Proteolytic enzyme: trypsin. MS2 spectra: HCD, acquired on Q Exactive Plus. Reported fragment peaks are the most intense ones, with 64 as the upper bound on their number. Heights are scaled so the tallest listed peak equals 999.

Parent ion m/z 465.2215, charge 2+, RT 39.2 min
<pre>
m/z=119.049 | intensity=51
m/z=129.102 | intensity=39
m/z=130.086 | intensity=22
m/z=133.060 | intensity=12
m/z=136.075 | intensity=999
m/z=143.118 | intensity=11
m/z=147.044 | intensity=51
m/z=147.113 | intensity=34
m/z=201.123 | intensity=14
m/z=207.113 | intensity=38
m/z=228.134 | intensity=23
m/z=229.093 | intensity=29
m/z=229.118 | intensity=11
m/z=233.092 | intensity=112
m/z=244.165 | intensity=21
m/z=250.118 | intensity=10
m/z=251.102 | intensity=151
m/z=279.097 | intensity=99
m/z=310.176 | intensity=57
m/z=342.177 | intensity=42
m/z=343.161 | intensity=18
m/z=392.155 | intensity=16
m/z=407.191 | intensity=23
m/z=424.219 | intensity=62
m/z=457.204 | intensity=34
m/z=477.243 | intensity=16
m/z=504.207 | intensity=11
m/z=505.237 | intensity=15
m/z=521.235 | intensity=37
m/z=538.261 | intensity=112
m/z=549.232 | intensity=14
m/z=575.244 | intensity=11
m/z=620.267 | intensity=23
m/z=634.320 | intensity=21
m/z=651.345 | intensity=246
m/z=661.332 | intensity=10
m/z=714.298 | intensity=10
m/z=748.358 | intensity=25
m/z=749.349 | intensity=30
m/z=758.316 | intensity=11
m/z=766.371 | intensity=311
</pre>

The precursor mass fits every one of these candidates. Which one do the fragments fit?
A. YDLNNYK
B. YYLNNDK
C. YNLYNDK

A fits best. The counts of b and y ions that match are 8 for A, 2 for B and 2 for C.

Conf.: 99%
Fragment ions: 129.10 [y1-H2O], 130.09 [y1-NH3], 136.08 [Y immonium], 147.11 [y1], 201.12 [int. DL-CO], 228.13 [int. LN], 229.09 [int. NN], 229.12 [int. DL], 251.10 [a2], 279.10 [b2], 310.18 [y2], 342.18 [int. LNN], 343.16 [int. DLN], 392.16 [int. NNY], 407.19 [y3-NH3], 424.22 [y3], 457.20 [int. DLNN], 505.24 [int. LNNY], 521.24 [y4-NH3], 538.26 [y4], 620.27 [b5], 634.32 [y5-NH3], 651.35 [y5], 748.36 [y6-H2O], 749.35 [y6-NH3], 766.37 [y6]